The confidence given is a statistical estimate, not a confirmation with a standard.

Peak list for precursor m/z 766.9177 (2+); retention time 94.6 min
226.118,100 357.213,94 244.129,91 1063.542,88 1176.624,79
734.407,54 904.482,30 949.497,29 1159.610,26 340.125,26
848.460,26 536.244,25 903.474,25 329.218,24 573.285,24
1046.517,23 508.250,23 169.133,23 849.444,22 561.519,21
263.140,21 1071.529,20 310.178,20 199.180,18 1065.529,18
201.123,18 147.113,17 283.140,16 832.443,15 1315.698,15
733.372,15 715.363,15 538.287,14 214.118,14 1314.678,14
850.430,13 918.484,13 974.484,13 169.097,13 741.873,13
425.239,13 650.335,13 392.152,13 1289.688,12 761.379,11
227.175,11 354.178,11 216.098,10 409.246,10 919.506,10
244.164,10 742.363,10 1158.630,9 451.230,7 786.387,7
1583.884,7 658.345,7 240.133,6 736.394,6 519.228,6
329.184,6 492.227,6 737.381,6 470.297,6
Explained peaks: 147.113 is y1, 199.180 is LI-CO internal, 216.098 is NT internal, 226.118 is b2-H2O, 227.175 is LI internal, 244.129 is b2, 263.140 is VY internal, 310.178 is y2, 329.184 is INT internal, 329.218 is a3, 357.213 is b3, 409.246 is y3, 425.239 is PVEV internal, 470.297 is b4, 538.287 is y4, 734.407 is y6, 949.497 is y8, 1046.517 is y9-NH3, 1063.542 is y9, 1176.624 is y10
Putative IDs:
* [Carbamyl]-SLIINTNPVEVYK, firm, 99%
PTMs: carbamylation on the N-terminus; Elemental formula: C69H113N17O22; Theoretical neutral mass: 1531.8246 Da; Precursor mass error: -2.5 ppm; Share of listed intensity explained: 53%; Protein: Ras GTPase-activating-like protein IQGAP2 (IQGAP2, Q13576); Location: 997-1009; Neutral mass: 1531.821 Da; Order taken from the database: S1-L2, T6-N7, P8-V9

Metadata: organism=Homo sapiens. Sample conditions: strain: NB4; material: cells; medium: RPMI-1640; method: label-free nanoLC-MS/MS, Q Exactive, Top10 HCD. Protease: trypsin. Fragmented using HCD.